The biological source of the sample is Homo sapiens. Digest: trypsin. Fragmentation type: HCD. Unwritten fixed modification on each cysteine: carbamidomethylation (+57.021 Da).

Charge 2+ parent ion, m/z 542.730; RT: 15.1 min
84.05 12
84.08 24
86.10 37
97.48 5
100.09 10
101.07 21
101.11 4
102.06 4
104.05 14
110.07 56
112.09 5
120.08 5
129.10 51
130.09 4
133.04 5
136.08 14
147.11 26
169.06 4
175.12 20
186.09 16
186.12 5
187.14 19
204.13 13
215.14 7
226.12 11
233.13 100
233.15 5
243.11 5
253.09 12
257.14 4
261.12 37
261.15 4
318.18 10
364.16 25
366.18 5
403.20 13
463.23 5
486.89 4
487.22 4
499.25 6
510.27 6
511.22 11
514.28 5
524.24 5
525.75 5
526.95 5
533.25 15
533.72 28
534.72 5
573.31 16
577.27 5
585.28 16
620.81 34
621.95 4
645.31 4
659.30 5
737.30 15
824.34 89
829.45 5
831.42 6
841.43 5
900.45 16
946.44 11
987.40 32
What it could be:
1) PYSCNVCGK, very high, 99%
Molecular formula: C44H69N13O15S2; Cleavages seen: 8 of 8; Source protein: Zinc finger protein 473 (ZNF473, Q8WTR7); Location: 813-821; Species: Homo sapiens; Order taken from the database: none
Interpreted peaks:
ion	m/z
y1	147.11
y2	204.13
y3	364.16
y4	463.23
y5	577.27
y6	737.30
y7	824.34
y8	987.40
b2	261.12
y1-H2O	129.10
y1-NH3	130.09
y2-H2O	186.12
b2-H2O	243.11
a2	233.13
p-H2O 2+	533.72
imm. K-NH3	84.08
imm. K	101.11
imm. C(cam)	133.04
imm. Y	136.08